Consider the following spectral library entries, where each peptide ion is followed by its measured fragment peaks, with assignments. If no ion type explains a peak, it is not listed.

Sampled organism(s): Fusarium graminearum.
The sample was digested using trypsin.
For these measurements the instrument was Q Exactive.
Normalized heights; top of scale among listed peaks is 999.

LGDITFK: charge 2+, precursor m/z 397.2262
84.082 37 immonium K-NH3
86.097 999 immonium L/I
120.081 33 immonium F
129.103 53 y1-H2O
130.087 28 y1-NH3
143.118 47 a2
147.113 68 y1
171.113 41 b2
197.129 10 internal-IT-H2O
201.124 19 internal-DI-CO
215.141 16 internal-IT
229.119 11 internal-DI
258.147 14 a3
276.172 14 y2-H2O
286.140 50 b3
294.182 112 y2
312.157 20 internal-DIT-H2O
330.167 16 internal-DIT
387.189 32 internal-GDIT
395.230 78 y3
508.314 45 y4
623.343 28 y5
680.362 111 y6
Reliability: 99%